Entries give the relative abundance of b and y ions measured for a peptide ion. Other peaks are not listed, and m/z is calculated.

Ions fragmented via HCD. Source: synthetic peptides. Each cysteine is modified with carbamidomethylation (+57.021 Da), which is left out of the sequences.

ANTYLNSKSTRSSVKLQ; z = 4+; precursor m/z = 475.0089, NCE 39
    147.076; I=100 = y1
    260.160; I=46 = y2
    186.087; I=30 = b2
    667.873; I=24 = y12(2+)
    610.852; I=22 = y11(2+)
    503.288; I=21 = y9(2+)
    388.255; I=18 = y3
    724.415; I=15 = y13(2+)
    1005.569; I=14 = y9
    567.336; I=11 = y10(2+)
    445.584; I=9 = y12(3+)
    483.279; I=9 = y13(3+)
    459.772; I=4 = y8(2+)
    287.135; I=4 = b3
    407.570; I=4 = y11(3+)
    1133.664; I=3 = y10
    1220.696; I=3 = y11
    918.537; I=3 = y8
    817.489; I=2 = y7
    661.388; I=2 = y6
    805.947; I=2 = y14(2+)
    1334.739; I=2 = y12
    574.356; I=1 = y5
    571.316; I=1 = y15(3+)
    487.324; I=1 = y4

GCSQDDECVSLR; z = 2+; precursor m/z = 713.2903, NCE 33
    993.431; I=100 = y8
    1208.521; I=82 = y10
    375.235; I=81 = y3
    218.059; I=60 = b2
    878.404; I=54 = y7
    634.334; I=51 = y5
    763.377; I=44 = y6
    1121.489; I=30 = y9
    175.119; I=28 = y1
    474.303; I=26 = y4
    288.203; I=16 = y2
    305.091; I=11 = b3
    561.248; I=3 = y9(2+)
    548.177; I=3 = b5
    604.764; I=2 = y10(2+)

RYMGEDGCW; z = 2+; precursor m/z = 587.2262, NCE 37
    752.303; I=100 = b6
    809.325; I=73 = b7
    205.097; I=58 = y1
    637.276; I=48 = b5
    969.355; I=32 = b8
    451.212; I=31 = b3
    508.234; I=19 = b4
    365.128; I=13 = y2
    320.172; I=13 = b2
    376.655; I=2 = b6(2+)

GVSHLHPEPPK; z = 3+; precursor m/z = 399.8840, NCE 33
    341.218; I=100 = y3
    244.166; I=32 = y2
    147.113; I=19 = y1
    521.277; I=19 = y9(2+)
    567.314; I=15 = y5
    284.160; I=15 = y5(2+)
    157.097; I=13 = b2
    429.217; I=13 = b8(2+)
    631.331; I=12 = b6
    494.272; I=12 = b5
    477.761; I=10 = y8(2+)
    817.457; I=7 = y7
    352.690; I=5 = y6(2+)
    381.188; I=5 = b4
    857.426; I=5 = b8
    171.113; I=5 = y3(2+)
    704.373; I=4 = y6

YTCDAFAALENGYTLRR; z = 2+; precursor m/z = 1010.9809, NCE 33
    741.397; I=100 = y13(2+)
    175.119; I=30 = y1
    879.480; I=9 = y7
    878.925; I=8 = y15(2+)
    929.449; I=8 = y16(2+)
    705.878; I=7 = y12(2+)
    798.910; I=7 = y14(2+)
    540.176; I=7 = b4
    632.344; I=5 = y11(2+)
    265.118; I=5 = b2
    611.213; I=5 = b5
    1263.680; I=4 = y11
    1121.606; I=4 = y9
    1846.843; I=4 = b16
    1192.643; I=4 = y10
    596.825; I=3 = y10(2+)
    1008.522; I=3 = y8
    1410.749; I=3 = y12
    765.437; I=2 = y6
    900.356; I=2 = b8
    1142.482; I=2 = b10
    425.149; I=2 = b3
    829.319; I=2 = b7
    1013.440; I=1 = b9
    561.307; I=1 = y9(2+)
    758.281; I=1 = b6
    1756.844; I=1 = y15

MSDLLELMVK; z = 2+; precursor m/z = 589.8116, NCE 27
    1047.575; I=100 = y9
    960.543; I=89 = y8
    732.432; I=69 = y6
    334.107; I=40 = b3
    219.080; I=39 = b2
    619.348; I=39 = y5
    845.516; I=29 = y7
    490.306; I=20 = y4
    147.113; I=17 = y1
    246.181; I=12 = y2
    447.191; I=11 = b4
    377.222; I=11 = y3

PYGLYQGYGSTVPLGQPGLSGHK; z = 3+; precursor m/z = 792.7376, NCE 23
    545.804; I=100 = y11(2+)
    1090.600; I=64 = y11
    695.383; I=37 = y7
    880.464; I=18 = y9
    1286.605; I=15 = b12
    722.351; I=10 = b6
    348.195; I=10 = y7(2+)
    1187.537; I=10 = b11
    594.292; I=7 = b5
    942.436; I=6 = b8
    595.338; I=5 = y12(2+)
    431.229; I=5 = b4
    779.372; I=5 = b7
    999.457; I=5 = b9
    993.548; I=5 = y10
    1058.545; I=4 = y21(2+)
    318.145; I=4 = b3
    261.123; I=4 = b2
    823.442; I=4 = y8
    973.492; I=3 = y19(2+)
    1086.489; I=3 = b10
    827.931; I=3 = y17(2+)
    428.225; I=3 = y4
    440.735; I=3 = y9(2+)
    717.889; I=2 = y15(2+)
    598.331; I=2 = y6
    147.113; I=2 = y1
    497.277; I=1 = y10(2+)
    891.960; I=1 = y18(2+)
    1140.076; I=1 = y22(2+)
    341.193; I=1 = y3
    689.378; I=1 = y14(2+)
    284.172; I=1 = y2
    541.309; I=1 = y5

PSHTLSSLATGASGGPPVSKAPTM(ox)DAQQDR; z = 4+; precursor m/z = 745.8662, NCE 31
    828.904; I=100 = y15(2+)
    552.939; I=92 = y15(3+)
    780.378; I=61 = y14(2+)
    885.926; I=55 = y17(2+)
    929.442; I=50 = y18(2+)
    1077.463; I=48 = y9
    894.468; I=34 = b9
    617.300; I=33 = y5
    857.415; I=32 = y16(2+)
    993.471; I=22 = y20(2+)
    1148.500; I=22 = y10
    710.347; I=20 = b7
    175.119; I=20 = y1
    526.772; I=19 = b11(2+)
    823.431; I=19 = b8
    682.317; I=19 = y12(2+)
    732.327; I=17 = y6
    539.235; I=16 = y9(2+)
    623.315; I=14 = b6
    1324.649; I=13 = b15
    1052.537; I=13 = b11
    536.283; I=11 = b5
    1123.574; I=11 = b12
    212.103; I=10 = b4(2+)
    964.960; I=10 = y19(2+)
    1363.627; I=10 = y12
    995.516; I=10 = b10
    423.199; I=10 = b4
    447.738; I=9 = b9(2+)
    711.355; I=8 = b16(2+)
    520.588; I=8 = y14(3+)
    1043.995; I=8 = y21(2+)
    562.291; I=7 = b12(2+)
    546.263; I=7 = y4
    498.261; I=7 = b10(2+)
    574.754; I=7 = y10(2+)
    1276.595; I=7 = y11
    418.204; I=7 = y3
    731.851; I=6 = y13(2+)
    638.801; I=5 = y11(2+)
    952.497; I=5 = b21(2+)
    322.151; I=5 = b3
    980.410; I=4 = y8
    662.828; I=4 = b15(2+)
    1267.628; I=4 = b14
    1559.748; I=4 = y14
    879.362; I=3 = y7
    185.092; I=3 = b2
    355.677; I=3 = b7(2+)
    309.154; I=3 = y5(2+)
    290.146; I=3 = y2
    696.332; I=3 = y21(3+)
    1462.695; I=2 = y13
    619.964; I=2 = y18(3+)

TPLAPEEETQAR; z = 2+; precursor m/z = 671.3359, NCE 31
    959.443; I=100 = y8
    312.192; I=31 = b3
    383.229; I=30 = b4
    1030.480; I=24 = y9
    480.225; I=23 = y8(2+)
    199.108; I=14 = b2
    1143.564; I=11 = y10
    620.812; I=8 = y11(2+)
    515.744; I=6 = y9(2+)
    733.348; I=6 = y6
    862.390; I=5 = y7
    175.119; I=4 = y1
    475.262; I=4 = y4
    604.305; I=3 = y5
    246.156; I=1 = y2
    374.215; I=1 = y3

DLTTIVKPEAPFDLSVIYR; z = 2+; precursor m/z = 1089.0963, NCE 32
    1406.731; I=100 = y12
    750.451; I=20 = y6
    1534.826; I=17 = y13
    431.214; I=17 = b4
    1109.599; I=16 = y9
    544.298; I=15 = b5
    229.118; I=15 = b2
    1633.895; I=14 = y14
    175.119; I=14 = y1
    1180.636; I=10 = y10
    767.917; I=10 = y13(2+)
    330.166; I=9 = b3
    1309.679; I=6 = y11
    643.366; I=5 = b6

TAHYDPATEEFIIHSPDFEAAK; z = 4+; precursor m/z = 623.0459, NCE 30
    816.899; I=100 = y14(2+)
    864.410; I=92 = y8
    687.856; I=85 = y12(2+)
    857.379; I=75 = b8
    1001.469; I=72 = y9
    501.238; I=72 = y9(2+)
    752.378; I=71 = y13(2+)
    777.378; I=67 = y7
    614.322; I=65 = y11(2+)
    557.780; I=64 = y10(2+)
    986.421; I=42 = b9
    173.092; I=38 = b2
    147.113; I=33 = y1
    1114.553; I=33 = y10
    565.298; I=31 = y5
    493.714; I=30 = b9(2+)
    429.193; I=26 = b8(2+)
    289.187; I=22 = y3
    218.150; I=14 = y2
    389.193; I=10 = y7(2+)
    588.241; I=9 = b5
    418.230; I=8 = y4

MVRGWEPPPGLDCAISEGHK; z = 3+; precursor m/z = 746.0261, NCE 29
    759.361; I=100 = b6
    428.710; I=64 = b7(2+)
    739.359; I=50 = y14(2+)
    1283.605; I=39 = y12
    690.832; I=31 = y13(2+)
    1016.447; I=23 = y9
    477.237; I=21 = b8(2+)
    557.268; I=21 = y5
    856.413; I=19 = b7
    147.113; I=17 = y1
    741.389; I=15 = y7
    901.420; I=13 = y8
    670.352; I=13 = y6
    630.318; I=12 = b5
    1186.552; I=12 = y11
    1107.540; I=11 = b10
    642.306; I=11 = y12(2+)
    380.184; I=9 = b6(2+)
    554.274; I=9 = b10(2+)
    1380.658; I=7 = y13
    610.816; I=6 = b11(2+)
    508.727; I=5 = y9(2+)
    953.466; I=5 = b8
    1129.531; I=4 = y10
    1220.625; I=4 = b11
    341.193; I=4 = y3
    451.213; I=4 = y8(2+)
    525.763; I=4 = b9(2+)
    783.863; I=4 = b14(2+)
    896.920; I=3 = y16(2+)
    470.236; I=3 = y4
    748.345; I=3 = b13(2+)
    284.172; I=3 = y2
    1335.651; I=2 = b12
    387.217; I=2 = b3
    1050.519; I=2 = b9

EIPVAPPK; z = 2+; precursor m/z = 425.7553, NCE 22
    304.692; I=100 = y6(2+)
    608.377; I=46 = y6
    341.218; I=13 = y3
    243.134; I=9 = b2
    412.255; I=8 = y4
    511.324; I=3 = y5
    244.166; I=1 = y2
    147.113; I=1 = y1
    361.234; I=1 = y7(2+)
    510.292; I=1 = b5